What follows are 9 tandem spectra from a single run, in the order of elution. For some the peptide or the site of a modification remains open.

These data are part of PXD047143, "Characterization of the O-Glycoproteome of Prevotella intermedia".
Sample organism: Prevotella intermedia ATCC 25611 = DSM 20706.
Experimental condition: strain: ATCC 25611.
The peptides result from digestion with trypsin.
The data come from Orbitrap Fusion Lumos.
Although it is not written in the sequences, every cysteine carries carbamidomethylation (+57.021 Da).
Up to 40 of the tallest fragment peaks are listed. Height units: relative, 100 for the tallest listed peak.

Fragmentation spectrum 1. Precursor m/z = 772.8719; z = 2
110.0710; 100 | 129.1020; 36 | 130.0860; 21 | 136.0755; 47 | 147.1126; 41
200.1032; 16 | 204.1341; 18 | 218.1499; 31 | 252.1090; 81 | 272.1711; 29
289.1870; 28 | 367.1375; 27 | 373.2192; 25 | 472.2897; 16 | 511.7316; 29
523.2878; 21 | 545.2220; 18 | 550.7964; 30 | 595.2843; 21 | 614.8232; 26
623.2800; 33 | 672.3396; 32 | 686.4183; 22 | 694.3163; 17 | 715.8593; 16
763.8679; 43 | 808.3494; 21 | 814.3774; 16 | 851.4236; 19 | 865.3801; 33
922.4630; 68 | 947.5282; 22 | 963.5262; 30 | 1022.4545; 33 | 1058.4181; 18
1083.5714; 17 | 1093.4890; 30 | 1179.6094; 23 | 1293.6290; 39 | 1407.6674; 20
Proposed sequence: HNDE[+14.0157]IAAQEAYAAK [85%]
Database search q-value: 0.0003
Fragment assignments: immonium H (110.0710) | y1-H2O (129.1020) | y1-NH3 (130.0860) | immonium Y (136.0755) | y1 (147.1126) | int. AQ (200.1032) | y2 (218.1499) | b2 (252.1090) | y3 (289.1870) | b3 (367.1375) | b9++ (511.7316) | y5 (523.2878) | a5 (595.2843) | b5 (623.2800) | b6 (694.3163) | precursor-H2O++ (763.8679) | y8 (851.4236) | y9 (922.4630) | b9 (1022.4545) | b10 (1093.4890) | y12 (1293.6290) | y13 (1407.6674)

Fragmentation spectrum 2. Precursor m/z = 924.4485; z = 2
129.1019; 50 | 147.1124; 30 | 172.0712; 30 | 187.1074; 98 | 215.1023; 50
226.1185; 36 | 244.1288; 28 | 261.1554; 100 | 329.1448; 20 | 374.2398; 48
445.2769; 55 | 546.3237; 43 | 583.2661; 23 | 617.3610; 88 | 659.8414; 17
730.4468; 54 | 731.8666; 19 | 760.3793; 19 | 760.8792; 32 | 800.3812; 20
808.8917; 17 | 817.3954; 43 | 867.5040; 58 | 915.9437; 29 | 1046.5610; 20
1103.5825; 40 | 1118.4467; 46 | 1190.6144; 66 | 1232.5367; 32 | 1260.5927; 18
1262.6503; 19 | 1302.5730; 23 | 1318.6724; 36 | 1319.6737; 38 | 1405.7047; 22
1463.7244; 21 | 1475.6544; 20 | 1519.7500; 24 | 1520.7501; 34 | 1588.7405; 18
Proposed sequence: no confident match

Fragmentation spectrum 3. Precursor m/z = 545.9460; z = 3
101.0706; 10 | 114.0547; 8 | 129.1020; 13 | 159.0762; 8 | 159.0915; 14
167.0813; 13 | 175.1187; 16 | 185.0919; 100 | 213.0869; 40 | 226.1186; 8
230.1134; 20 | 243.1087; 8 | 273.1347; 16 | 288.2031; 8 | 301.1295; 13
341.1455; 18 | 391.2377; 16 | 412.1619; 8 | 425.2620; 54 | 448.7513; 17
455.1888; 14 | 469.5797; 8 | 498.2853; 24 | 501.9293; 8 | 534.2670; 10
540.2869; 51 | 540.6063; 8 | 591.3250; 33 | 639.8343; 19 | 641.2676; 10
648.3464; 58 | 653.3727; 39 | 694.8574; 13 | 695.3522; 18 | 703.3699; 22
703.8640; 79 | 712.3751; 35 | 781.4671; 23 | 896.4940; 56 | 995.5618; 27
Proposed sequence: [+26.0157]-DAQNWVDKIDHLR [90%]
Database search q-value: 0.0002
Fragment assignments: immonium Q (101.0706) | a1 (114.0547) | immonium W (159.0915) | y1 (175.1187) | a2 (185.0919) | b2 (213.0869) | int. QN (243.1087) | int. NW-CO (273.1347) | y2 (288.2031) | int. NW (301.1295) | b3 (341.1455) | y6++ (391.2377) | y3 (425.2620) | y7++ (448.7513) | b4 (455.1888) | y8++ (498.2853) | y4 (540.2869) | y9++ (591.3250) | y10-NH3++ (639.8343) | b5 (641.2676) | y10++ (648.3464) | y5 (653.3727) | y11-H2O++ (703.3699) | y11-NH3++ (703.8640) | y11++ (712.3751) | y6 (781.4671) | y7 (896.4940) | y8 (995.5618)

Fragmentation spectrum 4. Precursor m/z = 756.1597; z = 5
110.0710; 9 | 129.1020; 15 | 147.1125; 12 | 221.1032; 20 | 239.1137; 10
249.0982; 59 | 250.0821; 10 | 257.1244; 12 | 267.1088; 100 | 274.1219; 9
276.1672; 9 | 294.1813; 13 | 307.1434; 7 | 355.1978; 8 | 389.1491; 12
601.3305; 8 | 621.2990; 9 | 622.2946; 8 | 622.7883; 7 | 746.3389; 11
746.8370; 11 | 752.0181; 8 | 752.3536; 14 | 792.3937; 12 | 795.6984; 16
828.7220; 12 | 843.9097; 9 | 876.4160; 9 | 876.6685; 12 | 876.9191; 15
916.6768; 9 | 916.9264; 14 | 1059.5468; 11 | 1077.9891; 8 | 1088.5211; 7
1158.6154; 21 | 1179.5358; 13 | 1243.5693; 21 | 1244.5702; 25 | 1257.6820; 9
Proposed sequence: ICDLAEKYDALVMVDESHSAGVVGETGHGVSELCK isolated at M+1 [90%]
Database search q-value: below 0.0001
Fragment assignments: immonium H (110.0710) | y1-H2O (129.1020) | y1 (147.1125) | b2 (274.1219) | y2 (307.1434) | b3 (389.1491) | y22+++ (752.0181) | precursor-H2O^5 (752.3536) | y7 (792.3937) | y23+++ (795.6984) | y24+++ (828.7220) | y17++ (843.9097) | y21++ (1077.9891) | b10 (1179.5358)

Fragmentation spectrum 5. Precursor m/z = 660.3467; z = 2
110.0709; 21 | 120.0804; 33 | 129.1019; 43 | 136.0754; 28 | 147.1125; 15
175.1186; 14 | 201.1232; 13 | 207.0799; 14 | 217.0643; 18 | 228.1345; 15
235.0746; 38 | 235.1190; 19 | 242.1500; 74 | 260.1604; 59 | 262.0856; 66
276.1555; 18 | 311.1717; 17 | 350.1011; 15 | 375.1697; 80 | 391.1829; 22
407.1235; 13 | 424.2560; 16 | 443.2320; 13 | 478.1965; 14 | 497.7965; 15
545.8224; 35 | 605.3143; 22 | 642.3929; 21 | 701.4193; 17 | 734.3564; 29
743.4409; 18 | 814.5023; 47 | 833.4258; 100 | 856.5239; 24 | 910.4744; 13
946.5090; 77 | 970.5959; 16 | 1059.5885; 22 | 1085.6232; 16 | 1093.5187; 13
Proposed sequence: M[+15.9949]SDGVLNITLP[+15.9949]K [90%]
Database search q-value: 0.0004
Fragment assignments: y1-H2O (129.1019) | y1 (147.1125) | a2 (207.0799) | b2-H2O (217.0643) | b2 (235.0746) | y2-H2O (242.1500) | y2 (260.1604) | b3 (350.1011) | b4 (407.1235) | y6 (701.4193) | y7 (814.5023) | y9 (970.5959) | y10 (1085.6232)

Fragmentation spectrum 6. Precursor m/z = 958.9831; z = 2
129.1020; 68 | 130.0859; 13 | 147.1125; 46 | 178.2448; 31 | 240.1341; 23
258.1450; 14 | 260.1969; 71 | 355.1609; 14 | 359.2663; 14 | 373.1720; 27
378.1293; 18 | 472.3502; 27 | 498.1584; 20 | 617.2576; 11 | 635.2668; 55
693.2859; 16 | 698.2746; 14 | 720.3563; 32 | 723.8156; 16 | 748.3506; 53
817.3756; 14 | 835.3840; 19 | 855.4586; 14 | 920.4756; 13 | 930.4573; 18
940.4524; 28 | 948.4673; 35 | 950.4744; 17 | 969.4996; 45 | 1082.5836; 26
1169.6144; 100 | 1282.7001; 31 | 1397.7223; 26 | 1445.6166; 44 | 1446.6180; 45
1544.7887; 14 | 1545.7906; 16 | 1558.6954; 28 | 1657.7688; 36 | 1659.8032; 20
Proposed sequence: KEDFDISINND[-18.0106]GDLVIK [45%]; KEDFDISINNDGD[-18.0106]LVIK [45%]
Localization is not certain.
Fragment assignments for the first candidate: y1-H2O (129.1020) | y1-NH3 (130.0859) | y1 (147.1125) | b2-H2O (240.1341) | b2 (258.1450) | y2 (260.1969) | b3-H2O (355.1609) | y3 (359.2663) | b3 (373.1720) | int. DFD (378.1293) | y4 (472.3502) | b5-H2O (617.2576) | b5 (635.2668) | a6 (720.3563) | b6 (748.3506) | b7-H2O (817.3756) | b7 (835.3840) | y8 (855.4586) | a8 (920.4756) | b8-H2O (930.4573) | b8 (948.4673) | precursor-NH3++ (950.4744) | y9 (969.4996) | y10 (1082.5836) | y11 (1169.6144) | y12 (1282.7001) | y13 (1397.7223) | b13 (1445.6166) | b13 isotope (1446.6180) | y14 (1544.7887) | y14 isotope (1545.7906) | b14 (1558.6954) | b15 (1657.7688)

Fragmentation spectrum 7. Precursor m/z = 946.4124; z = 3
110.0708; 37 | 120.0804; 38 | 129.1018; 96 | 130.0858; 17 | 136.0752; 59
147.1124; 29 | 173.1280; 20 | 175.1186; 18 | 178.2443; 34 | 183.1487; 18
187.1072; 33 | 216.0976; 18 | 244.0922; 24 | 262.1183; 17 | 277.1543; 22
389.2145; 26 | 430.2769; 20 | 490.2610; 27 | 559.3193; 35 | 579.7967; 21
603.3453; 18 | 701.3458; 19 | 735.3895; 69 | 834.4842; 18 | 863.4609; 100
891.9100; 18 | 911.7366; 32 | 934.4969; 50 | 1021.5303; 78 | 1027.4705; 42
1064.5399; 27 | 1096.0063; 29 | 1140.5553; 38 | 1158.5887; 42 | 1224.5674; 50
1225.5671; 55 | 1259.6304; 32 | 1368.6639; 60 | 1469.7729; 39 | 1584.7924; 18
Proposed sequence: no peptide assigned

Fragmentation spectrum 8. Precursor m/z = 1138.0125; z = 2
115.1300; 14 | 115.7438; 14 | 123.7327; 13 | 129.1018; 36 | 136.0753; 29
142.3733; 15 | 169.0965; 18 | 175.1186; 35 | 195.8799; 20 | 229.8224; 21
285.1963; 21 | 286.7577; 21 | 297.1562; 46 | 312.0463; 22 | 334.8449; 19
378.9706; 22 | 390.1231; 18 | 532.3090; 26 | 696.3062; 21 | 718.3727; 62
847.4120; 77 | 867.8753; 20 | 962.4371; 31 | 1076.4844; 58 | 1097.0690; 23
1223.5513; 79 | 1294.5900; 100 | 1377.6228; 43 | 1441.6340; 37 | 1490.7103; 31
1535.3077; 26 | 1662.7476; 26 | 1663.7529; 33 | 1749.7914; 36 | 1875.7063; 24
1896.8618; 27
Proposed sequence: VSQFSGDLM[+15.9949]AFNDEGEE[+14.0157]ITR [35%]
Fragment assignments: b2-H2O (169.0965) | y1 (175.1186) | b3-H2O (297.1562) | y4 (532.3090) | y6 (718.3727) | y7 (847.4120) | y8 (962.4371) | y9 (1076.4844) | y10 (1223.5513) | y11 (1294.5900) | y12-CH4SO (1377.6228) | y12 (1441.6340) | y13-CH4SO (1490.7103) | y16-CH4SO (1749.7914) | y17-CH4SO (1896.8618)

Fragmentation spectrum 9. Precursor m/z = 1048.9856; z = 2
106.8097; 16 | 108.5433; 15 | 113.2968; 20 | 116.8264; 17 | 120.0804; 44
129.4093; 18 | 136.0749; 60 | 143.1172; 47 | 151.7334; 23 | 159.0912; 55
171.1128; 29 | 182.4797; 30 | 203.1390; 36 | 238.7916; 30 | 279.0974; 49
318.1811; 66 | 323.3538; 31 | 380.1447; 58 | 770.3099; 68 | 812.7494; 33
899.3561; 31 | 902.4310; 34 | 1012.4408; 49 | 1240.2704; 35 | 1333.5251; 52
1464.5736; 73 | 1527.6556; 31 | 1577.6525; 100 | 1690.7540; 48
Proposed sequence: YDTWELTDDHGMLIFGIA [90%]
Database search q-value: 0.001
Fragment assignments: immonium F (120.0804) | immonium Y (136.0749) | int. GI-CO (143.1172) | immonium W (159.0912) | int. GI (171.1128) | y2 (203.1390) | b2 (279.0974) | int. IFG (318.1811) | b3 (380.1447) | b11 (1333.5251) | b12 (1464.5736) | b13 (1577.6525) | b14 (1690.7540)